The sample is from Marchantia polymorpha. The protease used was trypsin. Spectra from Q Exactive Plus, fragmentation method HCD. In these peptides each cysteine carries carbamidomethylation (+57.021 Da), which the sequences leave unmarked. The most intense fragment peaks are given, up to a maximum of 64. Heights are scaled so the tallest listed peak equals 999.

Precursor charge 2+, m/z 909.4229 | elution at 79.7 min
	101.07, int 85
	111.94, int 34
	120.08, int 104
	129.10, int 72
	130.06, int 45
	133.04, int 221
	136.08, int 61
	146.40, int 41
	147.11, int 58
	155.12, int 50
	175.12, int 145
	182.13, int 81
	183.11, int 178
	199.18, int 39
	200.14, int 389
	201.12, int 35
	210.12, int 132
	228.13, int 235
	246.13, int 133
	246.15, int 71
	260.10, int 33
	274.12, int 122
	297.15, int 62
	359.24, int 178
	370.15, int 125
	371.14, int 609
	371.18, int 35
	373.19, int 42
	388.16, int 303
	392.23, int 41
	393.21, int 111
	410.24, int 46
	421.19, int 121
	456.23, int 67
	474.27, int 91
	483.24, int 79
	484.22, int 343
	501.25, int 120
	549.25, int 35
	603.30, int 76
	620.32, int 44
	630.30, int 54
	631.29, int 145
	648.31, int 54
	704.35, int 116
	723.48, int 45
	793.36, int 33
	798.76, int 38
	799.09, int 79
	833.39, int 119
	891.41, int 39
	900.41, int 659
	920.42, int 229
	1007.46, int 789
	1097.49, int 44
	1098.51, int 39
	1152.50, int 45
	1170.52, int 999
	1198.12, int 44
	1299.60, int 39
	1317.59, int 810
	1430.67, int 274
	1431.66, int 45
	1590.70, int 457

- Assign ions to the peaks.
  1170.52: y(10)
1317.59: y(11)
1007.46: y(9)
900.41: parent-H2O^2+
371.14: b(3)-NH3
1590.70: y(13)
200.14: a(2)
484.22: b(4)-NH3
388.16: b(3)
1430.67: y(12)
228.13: b(2)
920.42: y(8)
133.04: immonium C(cam)
359.24: y(3)
175.12: y(1)
631.29: b(5)-NH3
246.13: internal-CL-CO
210.12: b(2)-H2O
370.15: b(3)-H2O
274.12: internal-CL
421.19: internal-CLF
501.25: b(4)
833.39: y(7)
704.35: y(6)
120.08: immonium F
474.27: y(4)
101.07: a(1)
483.24: b(4)-H2O
603.30: y(5)
246.15: y(2)
136.08: immonium Y
630.30: b(5)-H2O
648.31: b(5)
620.32: a(5)
373.19: internal-VCL
793.36: b(6)-H2O
260.10: internal-VC

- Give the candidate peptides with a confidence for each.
  * QVCLFYSSETEDLAR | 99%

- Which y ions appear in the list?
  y1, y2, y3, y4, y5, y6, y7, y8, y9, y10, y11, y12 and y13.